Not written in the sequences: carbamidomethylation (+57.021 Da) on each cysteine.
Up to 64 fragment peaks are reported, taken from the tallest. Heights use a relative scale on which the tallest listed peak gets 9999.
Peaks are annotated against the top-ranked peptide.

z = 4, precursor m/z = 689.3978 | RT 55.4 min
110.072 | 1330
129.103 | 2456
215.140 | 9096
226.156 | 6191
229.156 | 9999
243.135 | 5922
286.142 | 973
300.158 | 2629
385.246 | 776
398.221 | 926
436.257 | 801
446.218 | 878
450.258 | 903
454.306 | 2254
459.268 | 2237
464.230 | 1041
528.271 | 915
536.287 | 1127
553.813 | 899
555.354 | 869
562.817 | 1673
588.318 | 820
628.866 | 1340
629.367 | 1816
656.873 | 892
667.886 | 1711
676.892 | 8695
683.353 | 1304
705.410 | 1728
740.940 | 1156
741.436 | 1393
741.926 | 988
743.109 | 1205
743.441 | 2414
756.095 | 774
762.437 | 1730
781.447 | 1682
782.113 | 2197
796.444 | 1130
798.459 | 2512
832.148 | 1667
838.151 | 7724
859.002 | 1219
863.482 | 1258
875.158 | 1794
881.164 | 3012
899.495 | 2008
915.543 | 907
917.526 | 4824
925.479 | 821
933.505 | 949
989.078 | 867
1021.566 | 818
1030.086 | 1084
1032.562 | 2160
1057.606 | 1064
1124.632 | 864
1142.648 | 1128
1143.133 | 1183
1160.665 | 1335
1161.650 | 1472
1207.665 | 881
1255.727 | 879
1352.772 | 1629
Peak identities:
immonium H	110.072
a2	215.140
int KP	226.156
y2	229.156
b2	243.135
int GLD	286.142
b3	300.158
int IHF	398.221
int PPQL	436.257
y9-H2O++	450.258
y4	454.306
y9++	459.268
int PAGHT	464.230
b5	528.271
y5	555.354
b10++	588.318
y23++++	628.866
y13-H2O++	667.886
y13++	676.892
y19+++	705.410
y14++	740.940
y14++ iso1	741.436
y20+++	743.109
y20+++ iso1	743.441
y21+++	781.447
y23+++	838.151
y16++	859.002
b24+++	875.158
y24+++	881.164
y17++	915.543
y9	917.526
b8	925.479
y18++	989.078
y19++	1057.606
y12	1255.727
y13	1352.772
Interpretation: IEGLDIHFIHVKPPQLPAGHTPKPL
Conf.: confident
Mods: none | Molecular formula: C130H204N34O32 | Bond coverage: 18 of 24 | From protein: Epoxide hydrolase 1 (EPHX1, P07099) | Protein positions: 120-144 | Taxon: Homo sapiens | Order not fixed by the main ion series: P14-L16, P17-H20, P22-K23

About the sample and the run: Species: Homo sapiens. The method of fragmentation was HCD.